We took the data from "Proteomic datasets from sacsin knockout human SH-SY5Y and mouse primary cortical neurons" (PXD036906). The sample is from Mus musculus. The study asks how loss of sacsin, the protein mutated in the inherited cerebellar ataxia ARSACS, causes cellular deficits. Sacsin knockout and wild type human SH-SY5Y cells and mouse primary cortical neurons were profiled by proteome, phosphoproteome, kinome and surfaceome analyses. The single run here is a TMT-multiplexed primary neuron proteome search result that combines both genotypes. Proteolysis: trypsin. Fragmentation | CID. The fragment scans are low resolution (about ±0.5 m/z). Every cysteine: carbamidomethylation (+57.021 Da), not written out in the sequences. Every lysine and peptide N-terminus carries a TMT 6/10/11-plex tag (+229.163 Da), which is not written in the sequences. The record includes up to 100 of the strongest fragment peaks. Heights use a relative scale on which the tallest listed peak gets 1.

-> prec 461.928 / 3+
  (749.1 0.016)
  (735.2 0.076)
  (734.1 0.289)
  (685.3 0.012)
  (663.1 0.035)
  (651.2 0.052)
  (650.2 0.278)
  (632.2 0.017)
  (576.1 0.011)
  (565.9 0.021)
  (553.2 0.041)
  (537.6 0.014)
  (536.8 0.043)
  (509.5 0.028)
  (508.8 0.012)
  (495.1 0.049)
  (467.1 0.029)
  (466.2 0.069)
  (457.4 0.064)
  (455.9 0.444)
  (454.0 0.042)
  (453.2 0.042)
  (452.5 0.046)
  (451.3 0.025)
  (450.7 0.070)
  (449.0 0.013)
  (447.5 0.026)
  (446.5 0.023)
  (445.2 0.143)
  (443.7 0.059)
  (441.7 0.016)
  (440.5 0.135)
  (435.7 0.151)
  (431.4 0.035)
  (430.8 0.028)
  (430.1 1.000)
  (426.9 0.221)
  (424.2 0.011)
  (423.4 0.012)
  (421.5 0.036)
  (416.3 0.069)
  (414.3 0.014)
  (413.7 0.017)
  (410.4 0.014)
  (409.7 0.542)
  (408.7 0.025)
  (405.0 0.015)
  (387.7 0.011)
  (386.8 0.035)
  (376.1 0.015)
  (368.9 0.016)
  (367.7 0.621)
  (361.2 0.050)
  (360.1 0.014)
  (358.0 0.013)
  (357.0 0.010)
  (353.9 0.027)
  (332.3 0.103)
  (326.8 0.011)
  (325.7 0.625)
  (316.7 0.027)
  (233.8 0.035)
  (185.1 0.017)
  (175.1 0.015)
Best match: HGAPAAPSPPPR - 99%
Modified residues: only the fixed ones
Chemical formula: C59[13C]4H99N18[15N]O16
Share of listed intensity explained: 48%
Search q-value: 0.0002
Protein: TBC1 domain family member 10B (Tbc1d10b, Q8BHL3)
Protein positions: 15-26
Taxon: Mus musculus
Observed mass: 1382.762 Da
Order taken from the database: H1-A3, P4-A5, P9-R12
Annotated peaks:
- y4+, 466.2
- y5+, 553.2
- y6+, 650.2
- y6++, 325.7
- y7++, 361.2
- y9++, 445.2
- b3+, 495.1
- b5++, 332.3
- b6+, 734.1
- b6++, 367.7
- b7++, 416.3
- precursor-H2O+++, 455.9
- y6+ iso1, 651.2
- b6+ iso1, 735.2